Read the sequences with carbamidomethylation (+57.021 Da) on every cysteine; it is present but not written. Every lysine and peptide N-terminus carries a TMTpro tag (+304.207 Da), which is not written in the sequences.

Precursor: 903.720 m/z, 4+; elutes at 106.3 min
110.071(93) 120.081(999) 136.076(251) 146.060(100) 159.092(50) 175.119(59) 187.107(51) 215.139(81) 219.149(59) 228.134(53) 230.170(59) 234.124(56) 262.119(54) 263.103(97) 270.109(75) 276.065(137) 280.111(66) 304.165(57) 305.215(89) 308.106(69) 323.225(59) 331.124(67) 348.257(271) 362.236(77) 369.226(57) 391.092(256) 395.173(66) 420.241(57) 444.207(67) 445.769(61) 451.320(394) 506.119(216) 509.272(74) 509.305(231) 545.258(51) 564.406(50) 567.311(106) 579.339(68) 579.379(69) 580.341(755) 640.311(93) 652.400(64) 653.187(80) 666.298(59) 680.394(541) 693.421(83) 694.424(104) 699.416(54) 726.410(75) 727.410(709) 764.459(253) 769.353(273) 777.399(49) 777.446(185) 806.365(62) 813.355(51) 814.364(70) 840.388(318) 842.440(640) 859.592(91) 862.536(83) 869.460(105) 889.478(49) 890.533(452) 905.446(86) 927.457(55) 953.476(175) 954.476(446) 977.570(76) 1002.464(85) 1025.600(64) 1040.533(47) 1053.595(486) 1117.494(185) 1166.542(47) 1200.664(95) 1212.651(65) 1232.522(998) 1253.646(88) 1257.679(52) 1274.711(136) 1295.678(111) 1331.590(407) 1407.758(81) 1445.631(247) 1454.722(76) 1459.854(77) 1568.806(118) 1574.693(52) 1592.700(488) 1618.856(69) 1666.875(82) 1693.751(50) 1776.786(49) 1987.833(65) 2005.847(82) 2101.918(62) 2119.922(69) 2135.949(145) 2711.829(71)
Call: GM(+15.99)MEALPDGLSVEDILNVLGMENVANQK
Est. probability: 85%
Runners-up: GMM(+15.99)EALPDGLSVEDILNVLGMENVANQK (confidence 5%)
Positional isomers that this scan does not fully resolve.
Molecular formula: C142[13C]14H261N35[15N]4O51S3
Fragment assignments for the leading candidate: cleaved tag = 305.215, b1 = 362.236, y1 = 451.320, b2 = 509.272, y2 = 579.379, b3 = 640.311, y3 = 693.421, y4 = 764.459, b4 = 769.353, b5 = 840.388, b6-CH4SO = 889.478, b6 = 953.476, y6 = 977.570, y10 = 1407.758

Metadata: Organism of origin: Rattus norvegicus. Recorded for this sample: material: hippocampus; time: aged (70 weeks old at start); tmt mix: ethanol gavage and water gavage rats; fraction: 6. Digestion protease: trypsin. The mass spectrometer was Q Exactive HF.